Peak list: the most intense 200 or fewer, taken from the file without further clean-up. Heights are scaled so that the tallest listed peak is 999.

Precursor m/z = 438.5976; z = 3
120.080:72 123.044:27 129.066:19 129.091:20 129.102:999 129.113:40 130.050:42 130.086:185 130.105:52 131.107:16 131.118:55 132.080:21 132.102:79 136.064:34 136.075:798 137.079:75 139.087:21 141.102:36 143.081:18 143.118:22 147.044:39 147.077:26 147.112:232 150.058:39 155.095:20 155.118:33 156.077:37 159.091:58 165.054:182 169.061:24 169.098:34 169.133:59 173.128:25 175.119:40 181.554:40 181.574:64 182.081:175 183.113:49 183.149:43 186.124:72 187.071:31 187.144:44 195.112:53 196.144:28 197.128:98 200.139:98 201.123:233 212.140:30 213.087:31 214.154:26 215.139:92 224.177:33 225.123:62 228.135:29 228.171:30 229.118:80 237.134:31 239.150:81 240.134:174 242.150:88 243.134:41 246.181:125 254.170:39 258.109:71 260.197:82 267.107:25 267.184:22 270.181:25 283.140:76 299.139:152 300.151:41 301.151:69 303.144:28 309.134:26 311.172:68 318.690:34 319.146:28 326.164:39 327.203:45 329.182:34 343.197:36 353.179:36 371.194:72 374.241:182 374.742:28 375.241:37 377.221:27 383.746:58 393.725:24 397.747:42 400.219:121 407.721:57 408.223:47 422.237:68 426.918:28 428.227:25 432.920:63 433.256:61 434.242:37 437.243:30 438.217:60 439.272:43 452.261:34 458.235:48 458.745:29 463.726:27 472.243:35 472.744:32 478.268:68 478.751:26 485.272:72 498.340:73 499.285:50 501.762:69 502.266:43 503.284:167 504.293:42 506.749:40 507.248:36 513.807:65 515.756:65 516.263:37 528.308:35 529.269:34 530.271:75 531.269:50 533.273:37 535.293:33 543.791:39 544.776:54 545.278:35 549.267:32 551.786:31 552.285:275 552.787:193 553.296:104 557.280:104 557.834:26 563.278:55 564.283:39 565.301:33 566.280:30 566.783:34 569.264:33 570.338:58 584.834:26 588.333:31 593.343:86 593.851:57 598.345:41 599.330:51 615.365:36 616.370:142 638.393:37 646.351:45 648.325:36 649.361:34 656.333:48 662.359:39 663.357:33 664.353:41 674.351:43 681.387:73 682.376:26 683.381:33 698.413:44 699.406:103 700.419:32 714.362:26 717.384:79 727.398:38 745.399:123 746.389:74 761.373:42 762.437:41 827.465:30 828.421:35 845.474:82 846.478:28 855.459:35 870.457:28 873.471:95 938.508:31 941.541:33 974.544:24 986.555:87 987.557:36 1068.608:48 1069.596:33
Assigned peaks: 129.102 (y1-H2O+); 130.086 (y1-NH3+); 147.112 (y1+); 183.113 (b2-NH3+); 200.139 (b2+); 228.135 (GAV internal); 228.171 (y2-H2O+); 246.181 (y2+); 258.109 (EGA internal); 353.179 (LQE-H2O internal); 371.194 (LQE internal); 374.241 (y4+); 375.241 (y4+ 13C); 397.747 (b7-NH3++); 428.227 (y8-H2O++); 432.920 (prec-NH3+++); 433.256 (prec-NH3+++ 13C); 485.272 (y5-H2O+); 499.285 (b9++); 503.284 (y5+); 557.834 (y10++); 584.834 (y11-NH3++); 593.343 (y11++); 598.345 (y6-H2O+); 599.330 (y6-NH3+); 616.370 (y6+); 681.387 (b6-NH3+); 698.413 (b6+); 727.398 (y7-H2O+); 745.399 (y7+); 855.459 (y8-H2O+); 873.471 (y8+); 986.555 (y9+); 987.557 (y9+ 13C); 1068.608 (b10+)
Suggested sequence: KAKLQELEGAVK (confidence 99%)
Monoisotopic mass: 1312.7715 Da; Precursor mass error: -0.4 ppm; Explained intensity: 29%; Cleavages seen: 11 of 11; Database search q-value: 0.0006; Protein match: Myosin-10 (MYH10, P35580); Species: Homo sapiens; Neutral mass: 1312.771 Da; Termini: one end was not made by the enzyme; Order not shown by the fragments: none

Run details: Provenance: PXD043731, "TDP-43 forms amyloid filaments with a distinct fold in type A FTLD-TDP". Source organism: Homo sapiens. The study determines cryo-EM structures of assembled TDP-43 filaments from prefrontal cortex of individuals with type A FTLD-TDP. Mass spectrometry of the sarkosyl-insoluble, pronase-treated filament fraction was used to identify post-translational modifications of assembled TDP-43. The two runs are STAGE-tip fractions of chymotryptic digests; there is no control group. For digestion, chymotrypsin was used. Mass spectrometer Orbitrap Eclipse, fragmentation HCD.